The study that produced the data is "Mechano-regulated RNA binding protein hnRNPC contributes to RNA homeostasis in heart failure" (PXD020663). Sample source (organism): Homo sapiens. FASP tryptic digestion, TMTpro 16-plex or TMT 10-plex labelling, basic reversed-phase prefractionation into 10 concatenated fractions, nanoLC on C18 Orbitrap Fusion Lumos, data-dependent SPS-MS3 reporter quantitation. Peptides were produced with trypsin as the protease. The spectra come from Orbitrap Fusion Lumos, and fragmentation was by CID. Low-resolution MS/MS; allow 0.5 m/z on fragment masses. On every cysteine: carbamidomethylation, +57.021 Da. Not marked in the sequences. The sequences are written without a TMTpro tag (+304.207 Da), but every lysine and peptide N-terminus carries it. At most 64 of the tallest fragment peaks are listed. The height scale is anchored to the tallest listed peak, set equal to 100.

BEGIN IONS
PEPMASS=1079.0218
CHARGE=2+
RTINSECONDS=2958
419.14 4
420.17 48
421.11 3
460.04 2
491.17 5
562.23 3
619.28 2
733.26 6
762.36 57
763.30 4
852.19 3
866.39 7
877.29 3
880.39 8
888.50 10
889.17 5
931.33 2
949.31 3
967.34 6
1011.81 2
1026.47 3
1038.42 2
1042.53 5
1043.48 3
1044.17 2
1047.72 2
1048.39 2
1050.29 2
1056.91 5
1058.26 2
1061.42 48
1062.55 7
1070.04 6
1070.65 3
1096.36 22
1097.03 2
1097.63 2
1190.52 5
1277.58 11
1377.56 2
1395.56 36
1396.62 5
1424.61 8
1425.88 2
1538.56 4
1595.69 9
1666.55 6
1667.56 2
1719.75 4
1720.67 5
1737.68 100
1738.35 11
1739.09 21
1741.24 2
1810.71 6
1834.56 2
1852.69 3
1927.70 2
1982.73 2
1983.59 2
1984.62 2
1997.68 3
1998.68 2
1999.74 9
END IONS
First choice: N(deam)AAGNFSEPSDSSGAITAR (very high, 98%)
Elemental formula: C83[13C]7H142N24[15N]2O35
Mass error: -0.7 ppm
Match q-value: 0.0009
Protein: Titin (TTN, Q8WZ42)
Species: Homo sapiens
Residues the ladder does not order: P9-S10, S12-I16, T17-A18
Fragment ions: y18 (1737.68); y8 (762.36); b1 (420.17); y11 (1061.42); b11 (1395.56); b8 (1096.36); y13 (1277.58); y16 (1595.69); b6 (880.39); y14 (1424.61); y11 M+1 (1062.55); parent-H2O²⁺ (1070.04); b16 (1810.71); b5 (733.26); b7 (967.34); y17 (1666.55); b11 M+1 (1396.62); y12 (1190.52); b2 (491.17); y18-NH3 (1720.67); y8 M+1 (763.30); y18-H2O (1719.75); y15 (1538.56); y9 (877.29); b3 (562.23); b1 M+1 (421.11); b7-H2O (949.31); b18 (1982.73); b4 (619.28); b18 M+1 (1983.59); y17 M+1 (1667.56); b11-H2O (1377.56)